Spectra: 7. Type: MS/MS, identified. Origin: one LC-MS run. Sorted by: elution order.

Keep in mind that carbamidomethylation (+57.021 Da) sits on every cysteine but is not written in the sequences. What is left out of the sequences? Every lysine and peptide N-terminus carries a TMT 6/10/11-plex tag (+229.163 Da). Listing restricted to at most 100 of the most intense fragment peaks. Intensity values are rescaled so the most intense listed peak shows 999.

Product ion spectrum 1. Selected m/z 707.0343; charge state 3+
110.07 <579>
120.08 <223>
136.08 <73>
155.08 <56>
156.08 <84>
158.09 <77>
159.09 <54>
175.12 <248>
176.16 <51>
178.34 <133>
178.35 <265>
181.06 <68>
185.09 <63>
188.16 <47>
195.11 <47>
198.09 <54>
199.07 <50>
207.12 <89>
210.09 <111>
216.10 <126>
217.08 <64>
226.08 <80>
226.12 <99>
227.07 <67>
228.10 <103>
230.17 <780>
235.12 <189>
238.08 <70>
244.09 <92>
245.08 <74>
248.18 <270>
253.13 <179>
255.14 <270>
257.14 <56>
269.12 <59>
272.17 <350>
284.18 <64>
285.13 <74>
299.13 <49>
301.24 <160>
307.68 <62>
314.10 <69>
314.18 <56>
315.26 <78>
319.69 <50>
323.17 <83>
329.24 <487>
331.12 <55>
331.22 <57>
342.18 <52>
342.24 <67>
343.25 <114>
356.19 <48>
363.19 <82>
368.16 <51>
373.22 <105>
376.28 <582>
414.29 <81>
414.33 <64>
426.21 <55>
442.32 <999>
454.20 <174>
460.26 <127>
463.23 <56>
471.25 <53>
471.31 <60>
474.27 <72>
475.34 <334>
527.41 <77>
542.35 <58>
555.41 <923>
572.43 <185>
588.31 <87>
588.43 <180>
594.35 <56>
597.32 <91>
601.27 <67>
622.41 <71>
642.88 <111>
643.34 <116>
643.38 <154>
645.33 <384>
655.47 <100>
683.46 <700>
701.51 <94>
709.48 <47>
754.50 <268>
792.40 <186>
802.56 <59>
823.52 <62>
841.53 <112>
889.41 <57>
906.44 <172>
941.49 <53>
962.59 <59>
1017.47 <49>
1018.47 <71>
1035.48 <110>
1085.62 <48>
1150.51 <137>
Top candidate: VLLQASQDENFGNTTPR
Match confidence: very high
Other candidates: nothing close
Calculated monoisotopic mass: 2118.0908 Da | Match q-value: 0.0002 | Order not fixed by the main ion series: none
Peak assignments:
imm. F: 120.08
y1-NH3: 158.09
y1: 175.12
int SQ-H2O: 198.09
int SQ: 216.10
int DE-CO: 217.08
int DE-H2O: 227.07
intact tag: 230.17
int QD: 244.09
int DE: 245.08
y2-NH3: 255.14
y2: 272.17
a1: 301.24
y6 2+: 323.17
b1: 329.24
int SQD: 331.12
y3-NH3: 356.19
y3: 373.22
a2: 414.33
b2: 442.32
y4: 474.27
a3: 527.41
b3: 555.41
y5: 588.31
y6: 645.33
a4: 655.47
b4: 683.46
b5: 754.50
y7: 792.40
b6-H2O: 823.52
b6: 841.53
y8-NH3: 889.41
y8: 906.44
y9-H2O: 1017.47
y9: 1035.48
y10: 1150.51

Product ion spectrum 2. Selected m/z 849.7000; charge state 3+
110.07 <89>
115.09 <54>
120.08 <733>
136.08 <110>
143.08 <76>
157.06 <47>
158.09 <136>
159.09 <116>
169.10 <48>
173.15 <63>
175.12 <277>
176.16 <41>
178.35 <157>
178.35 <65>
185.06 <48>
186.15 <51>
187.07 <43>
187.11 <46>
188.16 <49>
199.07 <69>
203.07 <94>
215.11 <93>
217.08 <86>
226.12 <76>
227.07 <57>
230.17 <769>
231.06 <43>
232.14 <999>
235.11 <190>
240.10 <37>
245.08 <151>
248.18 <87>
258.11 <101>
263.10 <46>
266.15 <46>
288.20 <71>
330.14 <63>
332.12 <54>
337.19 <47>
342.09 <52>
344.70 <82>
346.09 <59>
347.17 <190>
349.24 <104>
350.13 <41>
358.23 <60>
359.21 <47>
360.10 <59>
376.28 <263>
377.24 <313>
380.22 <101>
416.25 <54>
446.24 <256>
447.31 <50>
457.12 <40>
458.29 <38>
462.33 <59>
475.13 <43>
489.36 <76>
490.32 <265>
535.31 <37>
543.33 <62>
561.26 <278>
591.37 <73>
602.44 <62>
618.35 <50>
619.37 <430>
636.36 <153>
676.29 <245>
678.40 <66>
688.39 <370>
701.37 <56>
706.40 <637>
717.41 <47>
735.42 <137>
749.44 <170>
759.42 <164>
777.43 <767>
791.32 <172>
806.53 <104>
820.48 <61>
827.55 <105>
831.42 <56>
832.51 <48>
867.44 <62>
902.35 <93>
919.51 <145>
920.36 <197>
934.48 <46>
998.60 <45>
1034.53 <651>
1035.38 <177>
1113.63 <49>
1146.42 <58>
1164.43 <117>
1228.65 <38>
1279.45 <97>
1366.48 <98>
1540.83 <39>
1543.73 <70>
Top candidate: FLESAAADFSDEDEDDDVDGR
Match confidence: very high
Other candidates: nothing close
Calculated monoisotopic mass: 2546.0772 Da | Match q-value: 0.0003 | Order not fixed by the main ion series: none
Peak assignments:
int AA-CO: 115.09
imm. F: 120.08
int AA: 143.08
y1-NH3: 158.09
y1: 175.12
int SD-H2O: 185.06
int AD: 187.07
int ES-H2O: 199.07
int SD: 203.07
y2-NH3: 215.11
int ES: 217.08
int DE-H2O: 227.07
intact tag: 230.17
int DD: 231.06
y2: 232.14
int FS: 235.11
int DE: 245.08
int AAD: 258.11
int DF: 263.10
y3-NH3: 330.14
int DFS-H2O: 332.12
int DED-H2O: 342.09
int DDD: 346.09
y3: 347.17
a1: 349.24
int DFS: 350.13
int DED: 360.10
b1: 377.24
y4: 446.24
a2: 462.33
int DEDD: 475.13
b2: 490.32
y5: 561.26
a3: 591.37
b3: 619.37
y6: 676.29
a4: 678.40
b4-H2O: 688.39
b4: 706.40
a5: 749.44
b5-H2O: 759.42
b5: 777.43
y7: 791.32
y8-H2O: 902.35
b7: 919.51
y8: 920.36
b8: 1034.53
y9: 1035.38
y10-H2O: 1146.42
y10: 1164.43
y11: 1279.45
y12: 1366.48

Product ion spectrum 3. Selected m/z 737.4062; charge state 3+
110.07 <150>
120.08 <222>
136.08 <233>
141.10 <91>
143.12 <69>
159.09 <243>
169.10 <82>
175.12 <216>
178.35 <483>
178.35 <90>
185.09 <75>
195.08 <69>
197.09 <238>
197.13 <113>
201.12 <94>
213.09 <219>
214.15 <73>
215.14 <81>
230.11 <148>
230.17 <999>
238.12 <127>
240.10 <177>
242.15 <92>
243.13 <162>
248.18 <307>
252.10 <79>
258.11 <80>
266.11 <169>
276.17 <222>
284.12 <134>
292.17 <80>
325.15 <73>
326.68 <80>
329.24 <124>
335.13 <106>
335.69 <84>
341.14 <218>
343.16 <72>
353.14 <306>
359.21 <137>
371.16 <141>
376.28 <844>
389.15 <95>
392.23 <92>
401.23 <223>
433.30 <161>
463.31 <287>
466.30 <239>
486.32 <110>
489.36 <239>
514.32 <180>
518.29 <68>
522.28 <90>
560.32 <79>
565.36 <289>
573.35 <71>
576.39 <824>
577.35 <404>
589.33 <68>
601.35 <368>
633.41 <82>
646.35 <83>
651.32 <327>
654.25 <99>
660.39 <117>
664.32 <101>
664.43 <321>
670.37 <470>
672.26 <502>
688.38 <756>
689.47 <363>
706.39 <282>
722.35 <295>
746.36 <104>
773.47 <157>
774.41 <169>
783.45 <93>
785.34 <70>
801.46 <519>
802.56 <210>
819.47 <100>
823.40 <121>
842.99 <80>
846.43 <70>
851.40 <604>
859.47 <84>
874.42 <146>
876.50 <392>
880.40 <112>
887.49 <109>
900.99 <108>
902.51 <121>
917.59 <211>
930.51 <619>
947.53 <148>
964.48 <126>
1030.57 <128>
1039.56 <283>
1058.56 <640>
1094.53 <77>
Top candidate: GNLSSLEQIYGLENSK
Match confidence: very high
Other candidates: nothing close
Calculated monoisotopic mass: 2209.1996 Da | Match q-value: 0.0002 | Order not fixed by the main ion series: G1-N2
Peak assignments:
imm. Y: 136.08
intact tag: 230.17
y1: 376.28
b2: 401.23
y2: 463.31
a3: 486.32
b3: 514.32
y3-NH3: 560.32
a4: 573.35
y3: 577.35
b4: 601.35
a5: 660.39
b5-H2O: 670.37
b5: 688.38
y4: 706.39
a6: 773.47
b6-H2O: 783.45
b6: 801.46
y5: 819.47
y6-NH3: 859.47
y6: 876.50
a7: 902.51
b7: 930.51
a8: 1030.57
y7: 1039.56
b8: 1058.56

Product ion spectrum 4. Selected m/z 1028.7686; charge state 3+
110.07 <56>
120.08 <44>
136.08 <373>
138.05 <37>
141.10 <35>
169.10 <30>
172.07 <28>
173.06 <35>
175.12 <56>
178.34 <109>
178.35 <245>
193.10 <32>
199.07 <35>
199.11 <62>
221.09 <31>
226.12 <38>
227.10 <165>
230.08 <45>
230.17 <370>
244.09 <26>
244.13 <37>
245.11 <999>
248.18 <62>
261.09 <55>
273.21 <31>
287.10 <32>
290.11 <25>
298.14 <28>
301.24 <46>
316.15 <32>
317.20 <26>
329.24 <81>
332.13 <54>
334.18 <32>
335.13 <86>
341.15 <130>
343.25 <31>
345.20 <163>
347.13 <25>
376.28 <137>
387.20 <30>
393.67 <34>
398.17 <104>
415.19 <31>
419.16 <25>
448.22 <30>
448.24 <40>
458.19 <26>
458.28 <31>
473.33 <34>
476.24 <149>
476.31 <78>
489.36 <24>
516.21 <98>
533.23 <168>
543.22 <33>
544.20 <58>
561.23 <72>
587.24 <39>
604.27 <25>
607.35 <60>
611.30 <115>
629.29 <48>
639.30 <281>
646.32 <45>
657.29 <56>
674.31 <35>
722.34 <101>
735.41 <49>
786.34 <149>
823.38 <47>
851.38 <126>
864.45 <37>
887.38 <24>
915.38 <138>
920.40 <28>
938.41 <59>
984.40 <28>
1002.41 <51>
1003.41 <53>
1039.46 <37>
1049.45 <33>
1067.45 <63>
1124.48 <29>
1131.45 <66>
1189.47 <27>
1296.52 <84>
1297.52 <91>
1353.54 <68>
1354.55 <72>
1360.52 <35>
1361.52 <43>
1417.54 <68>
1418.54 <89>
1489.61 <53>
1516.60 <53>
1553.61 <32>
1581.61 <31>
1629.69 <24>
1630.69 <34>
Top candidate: DMYM(ox)ESEGGDGYLAPENGYLMEAAPE
Match confidence: high
Other candidates: nothing close
Calculated monoisotopic mass: 3083.2925 Da | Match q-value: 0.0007 | Order not fixed by the main ion series: G8-D10, Y12-A23, P25-E26
Peak assignments:
imm. Y: 136.08
y2-H2O: 227.10
int GGD: 230.08
intact tag: 230.17
int EGG: 244.09
y2: 245.11
int GGDG: 287.10
y3-H2O: 298.14
y3: 316.15
a1: 317.20
int MEA: 332.13
int GYL: 334.18
int NGY: 335.13
int PEN: 341.15
b1: 345.20
int PENG: 398.17
int NGYL: 448.22
a2: 448.24
b2: 476.24
int PENGY: 561.23
a3: 611.30
b3: 639.30
int PENGYL: 674.31
b4-CH4SO: 722.34
b4: 786.34
b5-CH4SO: 851.38
a5: 887.38
b5: 915.38
b6-CH4SO: 938.41
b6-H2O: 984.40
b6: 1002.41
b6 isotope: 1003.41
b7-CH4SO: 1067.45
b8-CH4SO: 1124.48
b7: 1131.45
b10-CH4SO: 1296.52
b10-CH4SO isotope: 1297.52
b11-CH4SO: 1353.54
b11-CH4SO isotope: 1354.55
b10: 1360.52
b10 isotope: 1361.52
b11: 1417.54
b11 isotope: 1418.54
b12-CH4SO: 1516.60
b13-CH4SO: 1629.69
b13-CH4SO isotope: 1630.69

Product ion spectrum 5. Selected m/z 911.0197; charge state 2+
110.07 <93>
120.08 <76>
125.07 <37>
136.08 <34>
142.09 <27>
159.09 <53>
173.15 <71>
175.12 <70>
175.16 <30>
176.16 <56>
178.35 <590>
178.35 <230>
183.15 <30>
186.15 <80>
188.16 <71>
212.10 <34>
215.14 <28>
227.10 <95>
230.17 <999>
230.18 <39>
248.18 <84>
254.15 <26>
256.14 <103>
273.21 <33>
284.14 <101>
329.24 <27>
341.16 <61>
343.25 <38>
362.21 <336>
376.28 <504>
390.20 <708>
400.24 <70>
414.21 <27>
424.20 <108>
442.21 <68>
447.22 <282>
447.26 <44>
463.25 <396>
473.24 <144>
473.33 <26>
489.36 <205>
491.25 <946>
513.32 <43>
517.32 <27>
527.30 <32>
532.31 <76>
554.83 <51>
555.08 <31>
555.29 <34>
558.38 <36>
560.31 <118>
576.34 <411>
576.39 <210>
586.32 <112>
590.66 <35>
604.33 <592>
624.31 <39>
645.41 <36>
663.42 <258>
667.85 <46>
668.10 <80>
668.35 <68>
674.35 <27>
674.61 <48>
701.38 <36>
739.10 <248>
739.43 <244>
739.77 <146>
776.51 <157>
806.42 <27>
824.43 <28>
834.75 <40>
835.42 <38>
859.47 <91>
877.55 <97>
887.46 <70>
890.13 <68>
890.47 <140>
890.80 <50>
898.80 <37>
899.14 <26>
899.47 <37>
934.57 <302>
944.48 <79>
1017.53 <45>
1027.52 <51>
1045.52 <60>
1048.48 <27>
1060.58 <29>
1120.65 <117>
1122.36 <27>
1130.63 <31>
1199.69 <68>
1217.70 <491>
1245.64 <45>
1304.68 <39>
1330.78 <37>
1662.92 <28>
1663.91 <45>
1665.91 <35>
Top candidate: CTLPWGTLSSLK
Match confidence: very high
Other candidates: nothing close
Calculated monoisotopic mass: 1820.0272 Da | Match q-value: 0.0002 | Order not fixed by the main ion series: none
Peak assignments:
imm. W: 159.09
int TL: 215.14
intact tag: 230.17
int PW-CO: 256.14
int PW: 284.14
int PWG: 341.16
a1: 362.21
y1: 376.28
b1: 390.20
int PWGT: 442.21
a2: 463.25
b2-H2O: 473.24
y2: 489.36
b2: 491.25
int PWGTL: 555.29
y3-H2O: 558.38
a3: 576.34
y3: 576.39
b3-H2O: 586.32
b3: 604.33
y4-H2O: 645.41
y4: 663.42
b4: 701.38
y5: 776.51
a5: 859.47
y6: 877.55
b5: 887.46
y7: 934.57
b6: 944.48
a7: 1017.53
b7-H2O: 1027.52
b7: 1045.52
y8: 1120.65
y9-H2O: 1199.69
y9: 1217.70
b9: 1245.64
y10: 1330.78

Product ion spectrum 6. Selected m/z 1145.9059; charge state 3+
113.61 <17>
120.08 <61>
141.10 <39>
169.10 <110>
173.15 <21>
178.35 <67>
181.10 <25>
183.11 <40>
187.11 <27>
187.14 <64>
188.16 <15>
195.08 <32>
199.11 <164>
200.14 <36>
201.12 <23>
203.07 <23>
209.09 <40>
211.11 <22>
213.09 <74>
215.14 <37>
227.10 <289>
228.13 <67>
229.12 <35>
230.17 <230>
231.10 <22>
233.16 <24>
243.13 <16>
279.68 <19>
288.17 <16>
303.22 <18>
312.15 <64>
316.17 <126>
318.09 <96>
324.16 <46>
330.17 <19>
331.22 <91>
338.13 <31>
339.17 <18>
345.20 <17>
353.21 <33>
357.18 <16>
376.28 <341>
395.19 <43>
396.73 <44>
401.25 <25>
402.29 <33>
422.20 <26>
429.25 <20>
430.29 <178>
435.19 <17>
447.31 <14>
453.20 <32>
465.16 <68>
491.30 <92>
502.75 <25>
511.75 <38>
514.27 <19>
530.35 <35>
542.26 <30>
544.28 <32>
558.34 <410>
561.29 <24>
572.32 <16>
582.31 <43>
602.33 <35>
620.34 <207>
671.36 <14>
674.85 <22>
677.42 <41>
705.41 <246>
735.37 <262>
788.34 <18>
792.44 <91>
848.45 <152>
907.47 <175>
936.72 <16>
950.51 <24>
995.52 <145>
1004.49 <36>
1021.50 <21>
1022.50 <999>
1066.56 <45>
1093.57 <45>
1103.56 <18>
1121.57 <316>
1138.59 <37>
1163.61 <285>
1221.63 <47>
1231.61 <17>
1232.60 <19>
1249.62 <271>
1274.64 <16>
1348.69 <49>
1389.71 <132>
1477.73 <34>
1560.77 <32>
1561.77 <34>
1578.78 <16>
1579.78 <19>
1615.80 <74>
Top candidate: TVQFSDDVQVETIEPEPEPAFIDEDK
Match confidence: very high
Other candidates: nothing close
Calculated monoisotopic mass: 3434.7023 Da | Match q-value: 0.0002 | Order not fixed by the main ion series: I13-E14, P15-E16, P17-E18
Peak assignments:
imm. F: 120.08
int PA-CO: 141.10
int PA: 169.10
int TI-CO: 187.14
int EP-CO: 199.11
int VQ-CO: 200.14
int VE-CO: 201.12
int SD: 203.07
int EP-H2O: 209.09
int VE-H2O: 211.11
int ET-H2O: 213.09
int TI: 215.14
int EP: 227.10
int VQ: 228.13
int VE: 229.12
intact tag: 230.17
int ET: 231.10
int IE: 243.13
a1: 303.22
int VET-H2O: 312.15
int PAF: 316.17
int SDD: 318.09
int PEP: 324.16
int VET: 330.17
b1: 331.22
int QVE-H2O: 339.17
int QVE: 357.18
y1: 376.28
int PEPA: 395.19
a2: 402.29
int PAFI: 429.25
b2: 430.29
int EPEP: 453.20
int FSDD: 465.16
y2: 491.30
a3: 530.35
int PEPAF: 542.26
int PAFID: 544.28
b3: 558.34
y8 2+: 582.31
y3-H2O: 602.33
y3: 620.34
a4: 677.42
b4: 705.41
y4: 735.37
b5: 792.44
y5: 848.45
b6: 907.47
y6: 995.52
b7-H2O: 1004.49
b7: 1022.50
y7: 1066.56
a8: 1093.57
b8-H2O: 1103.56
b8: 1121.57
y8: 1163.61
a9: 1221.63
b9-H2O: 1231.61
b9-NH3: 1232.60
b9: 1249.62
y9-H2O: 1274.64
b10: 1348.69
y10: 1389.71
b11: 1477.73
b12-H2O: 1560.77
b12-H2O isotope: 1561.77
b12: 1578.78
b12 isotope: 1579.78
y12: 1615.80

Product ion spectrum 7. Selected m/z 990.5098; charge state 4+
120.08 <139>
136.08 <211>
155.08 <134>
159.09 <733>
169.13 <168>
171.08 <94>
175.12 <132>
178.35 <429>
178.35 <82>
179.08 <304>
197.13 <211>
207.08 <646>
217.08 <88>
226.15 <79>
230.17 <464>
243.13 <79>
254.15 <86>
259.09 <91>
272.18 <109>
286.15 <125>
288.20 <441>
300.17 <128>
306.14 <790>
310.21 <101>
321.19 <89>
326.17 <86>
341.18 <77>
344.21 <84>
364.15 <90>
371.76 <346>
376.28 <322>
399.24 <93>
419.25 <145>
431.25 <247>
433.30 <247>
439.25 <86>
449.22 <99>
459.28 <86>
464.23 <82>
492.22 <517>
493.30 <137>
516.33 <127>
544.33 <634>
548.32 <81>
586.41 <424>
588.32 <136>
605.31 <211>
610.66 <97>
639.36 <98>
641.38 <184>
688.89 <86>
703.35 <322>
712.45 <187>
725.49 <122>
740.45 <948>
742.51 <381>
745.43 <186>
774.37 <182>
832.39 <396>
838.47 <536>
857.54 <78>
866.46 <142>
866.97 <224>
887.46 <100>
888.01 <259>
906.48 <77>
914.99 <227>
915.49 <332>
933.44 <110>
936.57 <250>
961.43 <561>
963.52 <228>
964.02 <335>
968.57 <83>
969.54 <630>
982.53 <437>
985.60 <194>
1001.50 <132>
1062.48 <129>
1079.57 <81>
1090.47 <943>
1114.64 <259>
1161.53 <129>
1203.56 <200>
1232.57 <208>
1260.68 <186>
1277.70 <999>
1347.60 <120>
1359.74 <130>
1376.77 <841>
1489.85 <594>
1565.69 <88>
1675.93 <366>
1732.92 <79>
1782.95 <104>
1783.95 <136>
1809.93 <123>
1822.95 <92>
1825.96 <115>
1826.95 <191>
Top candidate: NSLPVPVLETYNTCDTPPPLNNLTPYRDDGK
Match confidence: high
Other candidates: nothing close
Calculated monoisotopic mass: 3958.0188 Da | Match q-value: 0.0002 | Order not fixed by the main ion series: P6-V7, L8-T16, P19-T24, P25-D28
Peak assignments:
imm. Y: 136.08
intact tag: 230.17
b1: 344.21
y1: 376.28
b2: 431.25
y2: 433.30
a3: 516.33
b3: 544.33
y3: 548.32
b4: 641.38
a5: 712.45
b5: 740.45
y13 2+: 866.46
y13 2+ isotope: 866.97
y14-NH3 2+: 906.48
y14 2+: 914.99
y14 2+ isotope: 915.49
b7: 936.57
y15 2+: 963.52
y15 2+ isotope: 964.02
y7: 1079.57

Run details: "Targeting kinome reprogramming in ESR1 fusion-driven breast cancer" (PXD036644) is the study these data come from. The study covers Homo sapiens and Mus musculus. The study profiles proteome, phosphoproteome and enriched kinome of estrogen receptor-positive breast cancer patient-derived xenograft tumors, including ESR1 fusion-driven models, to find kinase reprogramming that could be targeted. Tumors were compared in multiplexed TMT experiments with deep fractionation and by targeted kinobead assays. Experimental condition: material: patient-derived xenograft tumor; clinical group: ER-positive breast cancer; fraction: 05. The enzyme used for digestion was trypsin. Data were collected with HCD fragmentation on LTQ Orbitrap.